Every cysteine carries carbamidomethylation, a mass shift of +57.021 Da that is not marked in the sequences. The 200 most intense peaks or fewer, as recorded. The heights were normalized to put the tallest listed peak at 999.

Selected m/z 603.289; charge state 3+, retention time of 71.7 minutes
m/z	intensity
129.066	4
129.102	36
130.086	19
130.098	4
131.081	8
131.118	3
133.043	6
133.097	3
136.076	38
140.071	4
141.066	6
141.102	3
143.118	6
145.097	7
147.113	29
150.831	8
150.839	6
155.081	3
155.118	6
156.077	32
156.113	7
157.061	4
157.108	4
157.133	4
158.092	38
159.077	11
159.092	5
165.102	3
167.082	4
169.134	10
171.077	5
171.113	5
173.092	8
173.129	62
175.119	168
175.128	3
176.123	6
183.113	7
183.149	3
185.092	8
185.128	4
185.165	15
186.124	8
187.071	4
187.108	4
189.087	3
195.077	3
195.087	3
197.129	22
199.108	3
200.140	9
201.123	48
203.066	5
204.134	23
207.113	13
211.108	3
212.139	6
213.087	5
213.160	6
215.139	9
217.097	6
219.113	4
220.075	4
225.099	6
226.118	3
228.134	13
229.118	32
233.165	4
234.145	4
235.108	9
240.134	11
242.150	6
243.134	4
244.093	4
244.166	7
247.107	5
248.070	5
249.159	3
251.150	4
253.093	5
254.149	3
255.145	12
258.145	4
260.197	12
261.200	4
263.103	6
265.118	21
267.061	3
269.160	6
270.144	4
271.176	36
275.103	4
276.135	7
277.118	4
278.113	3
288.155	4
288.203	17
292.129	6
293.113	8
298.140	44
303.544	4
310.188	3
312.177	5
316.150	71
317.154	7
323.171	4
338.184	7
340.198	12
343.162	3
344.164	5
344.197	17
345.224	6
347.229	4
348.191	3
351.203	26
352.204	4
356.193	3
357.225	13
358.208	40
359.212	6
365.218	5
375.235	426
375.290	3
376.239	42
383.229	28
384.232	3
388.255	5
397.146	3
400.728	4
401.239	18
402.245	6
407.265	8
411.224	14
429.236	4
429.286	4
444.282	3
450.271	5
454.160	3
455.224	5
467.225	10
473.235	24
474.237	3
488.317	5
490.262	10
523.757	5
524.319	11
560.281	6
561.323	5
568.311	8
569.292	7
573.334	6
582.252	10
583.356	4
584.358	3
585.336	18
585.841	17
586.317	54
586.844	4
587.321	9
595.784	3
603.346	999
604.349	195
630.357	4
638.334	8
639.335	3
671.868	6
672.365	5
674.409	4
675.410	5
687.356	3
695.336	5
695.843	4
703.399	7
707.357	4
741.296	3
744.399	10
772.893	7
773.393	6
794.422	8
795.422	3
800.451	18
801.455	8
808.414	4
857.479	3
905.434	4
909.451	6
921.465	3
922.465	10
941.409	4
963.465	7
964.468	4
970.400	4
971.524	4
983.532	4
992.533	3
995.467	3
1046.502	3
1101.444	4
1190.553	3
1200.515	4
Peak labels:
129.10  y1-H2O
147.11  y1
351.20  y3
204.13  y2
130.09  y1-NH3
240.13  b3-H2O
159.08  b2
638.33  y6
794.42  y8
131.08  a2
186.12  y2-H2O
909.45  y9
133.04  imm C(cam)
141.07  b2-H2O
523.76  y10²⁺
455.22  y9²⁺
450.27  y4
352.20  y3 M+1
187.11  y2-NH3
258.15  b3
595.78  y12²⁺
1046.50  y10
1190.55  y12
795.42  y8 M+1
639.34  y6 M+1
Proposed peptide: GTVCSLGSHDGVGMVFGK, probability 0.90
Monoisotopic mass: 1806.8393 Da
From protein: Type II NADH:quinone oxidoreductase (SAV0941, Q99VE0)
Protein positions: 351-368
Taxon: Staphylococcus aureus
Measured neutral mass: 1806.845 Da
Order taken from the database: G1-T2, C4-L6, G7-S8, G11-V12, G13-M14

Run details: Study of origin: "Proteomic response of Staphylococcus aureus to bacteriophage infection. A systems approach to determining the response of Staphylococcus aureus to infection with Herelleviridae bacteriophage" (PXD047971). Biological source: Staphylococcus aureus. Experimental condition: strain: SA191REV (sequence type 239); material: cells; medium: LB. Peptides were produced with trypsin as the protease. Instrument = Q Exactive HF.